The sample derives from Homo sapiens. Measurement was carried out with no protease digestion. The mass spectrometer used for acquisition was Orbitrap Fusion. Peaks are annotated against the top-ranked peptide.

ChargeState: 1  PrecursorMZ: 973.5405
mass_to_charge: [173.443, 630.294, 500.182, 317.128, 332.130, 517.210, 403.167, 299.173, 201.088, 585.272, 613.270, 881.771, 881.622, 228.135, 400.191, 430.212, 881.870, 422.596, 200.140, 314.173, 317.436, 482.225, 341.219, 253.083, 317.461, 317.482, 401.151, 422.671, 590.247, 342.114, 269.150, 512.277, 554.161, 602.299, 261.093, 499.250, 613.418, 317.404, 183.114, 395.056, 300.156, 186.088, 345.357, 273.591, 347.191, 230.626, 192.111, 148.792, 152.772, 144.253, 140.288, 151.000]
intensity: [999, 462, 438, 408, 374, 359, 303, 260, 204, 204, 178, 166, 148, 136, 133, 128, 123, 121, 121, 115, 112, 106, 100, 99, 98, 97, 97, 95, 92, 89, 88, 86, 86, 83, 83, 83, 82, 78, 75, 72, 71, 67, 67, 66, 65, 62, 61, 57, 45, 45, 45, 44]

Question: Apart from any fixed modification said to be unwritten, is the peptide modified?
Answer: Negative.

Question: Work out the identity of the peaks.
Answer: 201.088 is b2, 299.173 is internal-ANI, 317.128 is internal-MAN, 332.130 is b3, 341.219 is internal-NIL, 403.167 is b4, 430.212 is internal-MANI, 500.182 is b5-NH3, 517.210 is b5, 602.299 is a6, 613.270 is b6-NH3, 630.294 is b6

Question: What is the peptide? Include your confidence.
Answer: AEMANILVI (near certain)